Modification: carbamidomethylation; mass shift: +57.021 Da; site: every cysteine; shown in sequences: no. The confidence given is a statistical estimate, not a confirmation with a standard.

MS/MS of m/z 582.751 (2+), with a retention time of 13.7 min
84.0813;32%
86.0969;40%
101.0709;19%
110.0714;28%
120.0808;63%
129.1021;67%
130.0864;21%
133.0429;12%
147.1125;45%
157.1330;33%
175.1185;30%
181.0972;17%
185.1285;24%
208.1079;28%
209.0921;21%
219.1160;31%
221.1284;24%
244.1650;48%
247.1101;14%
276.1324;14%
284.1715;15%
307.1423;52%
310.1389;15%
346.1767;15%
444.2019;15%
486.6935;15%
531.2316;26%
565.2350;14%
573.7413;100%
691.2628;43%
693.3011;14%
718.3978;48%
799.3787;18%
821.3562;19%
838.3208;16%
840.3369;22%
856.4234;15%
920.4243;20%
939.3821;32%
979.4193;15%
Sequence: QPTFCSHCK
Confidence: secure, 99%
Other possibilities: none close
Molecular formula: C48H73N15O15S2
Matched intensity: 59%
Protein's organism: Nasonia vitripennis
Neutral mass: 1163.487 Da
Matched peaks: 147.1125 (y1 +K) | 307.1423 (y2 +C) | 444.2019 (y3 +H) | 531.2316 (y4 +S) | 691.2628 (y5 +C) | 838.3208 (y6 +F) | 939.3821 (y7 +T) | 129.1021 (y1-H2O) | 130.0864 (y1-NH3) | 208.1079 (b2-H2O) | 209.0921 (b2-NH3) | 310.1389 (b3-NH3) | 840.3369 (b7-H2O) | 101.0709 (a1) | 573.7413 (precursor-H2O++) | 346.1767 (PTF internal) | 84.0813 (imm. K-NH3) | 110.0714 (imm. H) | 120.0808 (imm. F) | 133.0429 (imm. C(cam))

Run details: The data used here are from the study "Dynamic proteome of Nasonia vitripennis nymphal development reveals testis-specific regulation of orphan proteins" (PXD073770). The sample is from Nasonia vitripennis. Enzyme: trypsin. The measurements were made on Q Exactive HF.